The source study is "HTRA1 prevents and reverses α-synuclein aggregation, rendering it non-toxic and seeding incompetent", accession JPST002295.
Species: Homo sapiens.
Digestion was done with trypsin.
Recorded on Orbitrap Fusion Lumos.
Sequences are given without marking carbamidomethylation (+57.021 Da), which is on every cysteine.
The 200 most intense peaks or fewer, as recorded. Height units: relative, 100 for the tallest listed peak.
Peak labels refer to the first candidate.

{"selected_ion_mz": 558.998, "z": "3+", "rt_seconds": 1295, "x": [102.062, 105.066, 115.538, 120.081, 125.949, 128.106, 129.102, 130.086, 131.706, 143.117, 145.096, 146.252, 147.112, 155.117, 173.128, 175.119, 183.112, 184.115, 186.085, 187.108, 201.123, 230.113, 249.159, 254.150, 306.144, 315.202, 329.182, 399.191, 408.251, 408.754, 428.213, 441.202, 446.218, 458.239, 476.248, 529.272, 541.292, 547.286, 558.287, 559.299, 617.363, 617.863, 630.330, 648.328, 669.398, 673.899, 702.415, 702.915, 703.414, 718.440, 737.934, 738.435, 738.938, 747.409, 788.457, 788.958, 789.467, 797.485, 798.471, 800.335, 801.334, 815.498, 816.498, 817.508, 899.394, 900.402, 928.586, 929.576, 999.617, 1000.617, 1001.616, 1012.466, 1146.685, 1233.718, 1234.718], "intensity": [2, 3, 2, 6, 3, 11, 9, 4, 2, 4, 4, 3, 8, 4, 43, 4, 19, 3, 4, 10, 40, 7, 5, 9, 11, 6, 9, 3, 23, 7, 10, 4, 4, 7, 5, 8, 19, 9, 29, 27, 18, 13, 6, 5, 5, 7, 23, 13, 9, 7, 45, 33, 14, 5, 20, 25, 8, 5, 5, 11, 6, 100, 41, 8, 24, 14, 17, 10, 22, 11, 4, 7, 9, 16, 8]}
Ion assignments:
147.112 → y1 +K
718.440 → y6
815.498 → y7 +P
408.251 → y7++
928.586 → y8 +I
999.617 → y9 +A
1146.685 → y10 +F
1233.718 → y11 +S
617.363 → y11++
673.899 → y12++ +I
702.415 → y13++ +G
737.934 → y14++ +A
788.457 → y15++ +T
201.123 → b2 +VT
329.182 → b4 +AG
747.409 → b8
129.102 → y1-H2O
130.086 → y1-NH3
797.485 → y7-H2O
798.471 → y7-NH3
183.112 → b2-H2O
254.150 → b3-H2O
173.128 → a2
230.113 → TAG internal
306.144 → SFA internal
428.213 → PSDK internal
120.081 → immonium F
184.115 → b2-H2O 13C
408.754 → y7++ 13C
617.863 → y11++ 13C
702.915 → y13++ 13C
703.414 → y13++ 13C2
738.435 → y14++ 13C
738.938 → y14++ 13C2
788.958 → y15++ 13C
816.498 → y7 13C
817.508 → y7 13C2
1000.617 → y9 13C
1001.616 → y9 13C2
1234.718 → y11 13C
Proposed sequence: VTAGISFAIPSDKIKK (0.99)
Modifications: none | Chemical formula: C77H131N19O22 | Bonds covered: 11 of 15 | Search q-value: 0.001 | Precursor neutral mass: 1673.972 Da | Stretches of unproven order: S11-K15